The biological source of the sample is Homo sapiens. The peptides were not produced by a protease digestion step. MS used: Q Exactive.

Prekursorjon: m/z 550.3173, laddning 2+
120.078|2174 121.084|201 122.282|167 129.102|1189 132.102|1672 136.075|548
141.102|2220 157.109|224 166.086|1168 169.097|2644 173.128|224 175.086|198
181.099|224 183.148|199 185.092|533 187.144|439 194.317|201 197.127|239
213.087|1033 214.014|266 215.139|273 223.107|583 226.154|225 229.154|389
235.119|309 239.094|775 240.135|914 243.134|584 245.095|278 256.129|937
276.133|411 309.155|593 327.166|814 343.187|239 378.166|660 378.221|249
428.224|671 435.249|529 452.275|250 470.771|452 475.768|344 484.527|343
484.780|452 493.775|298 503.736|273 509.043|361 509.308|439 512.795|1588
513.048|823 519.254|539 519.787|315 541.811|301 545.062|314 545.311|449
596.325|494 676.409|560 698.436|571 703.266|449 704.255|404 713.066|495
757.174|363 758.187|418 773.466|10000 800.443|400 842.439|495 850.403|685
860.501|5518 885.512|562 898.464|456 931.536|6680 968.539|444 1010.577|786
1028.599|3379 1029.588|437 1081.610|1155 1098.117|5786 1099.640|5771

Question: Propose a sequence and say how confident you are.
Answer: {"APASPFRQLL": 0.99}

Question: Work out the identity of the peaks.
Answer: 120.078 (Imm-F); 132.102 (y1); 141.102 (a2); 169.097 (b2); 185.092 (internal SP); 240.135 (b3); 256.129 (internal PAS); 309.155 (b4-H2O); 327.166 (b4); 428.224 (b8++); 475.768 (b9-H2O++); 541.811 (p-NH3++); 676.409 (y5); 773.466 (y6); 860.501 (y7); 931.536 (y8); 968.539 (b9); 1010.577 (y9-H2O); 1028.599 (y9)

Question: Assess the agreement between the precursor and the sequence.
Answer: The m/z should be 550.3166 in theory, so the error is +1.3 ppm.

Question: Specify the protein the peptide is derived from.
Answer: Complement component 1 Q subcomponent-binding protein, mitochondrial (C1QBP, Q07021), residues 23 to 32.